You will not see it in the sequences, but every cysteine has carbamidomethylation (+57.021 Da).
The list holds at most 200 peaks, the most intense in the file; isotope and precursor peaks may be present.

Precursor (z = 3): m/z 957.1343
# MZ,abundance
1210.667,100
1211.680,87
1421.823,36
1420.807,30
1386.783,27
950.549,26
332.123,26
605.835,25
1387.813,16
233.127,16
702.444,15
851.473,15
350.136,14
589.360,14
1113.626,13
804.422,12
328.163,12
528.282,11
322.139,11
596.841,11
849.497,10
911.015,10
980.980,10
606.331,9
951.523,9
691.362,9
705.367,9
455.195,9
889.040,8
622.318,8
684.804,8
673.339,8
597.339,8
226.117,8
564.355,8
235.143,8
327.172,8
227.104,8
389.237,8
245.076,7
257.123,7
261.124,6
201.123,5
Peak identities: y3 (389.237), y5 (589.360), y6 (702.444), y7 (849.497), y8 (950.549), y9 (1113.626), y10 (1210.667), y10^2 (605.835), y12 (1420.807), b3 (350.136), y10-H2O^2 (596.841), b3-H2O (332.123), a3 (322.139), internal IS (201.123), internal PY-CO (233.127), internal PY (261.124), internal PYTFI (622.318), y10-H2O^2 iso1 (597.339), y10 iso1 (1211.680)
Best hit: DSFYCSPFTISGSPLPYTFITVEIK
Confidence in the match: 90%
PTMs: only the fixed ones
Precursor mass error: -4.2 ppm
Share of listed intensity explained: 62%
Cleavages seen: 9 of 24
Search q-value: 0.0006
Observed mass: 2868.381 Da
Stretches of unproven order: D1-F3, Y4-S13, P14-L15, T21-V22, E23-K25

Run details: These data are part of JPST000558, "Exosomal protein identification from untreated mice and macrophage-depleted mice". Organism of origin: Mus musculus. Experimental condition: material: plasma-derived exosomes; treatment: untreated. Enzymatic digestion was performed using trypsin. Instrument used: Q Exactive.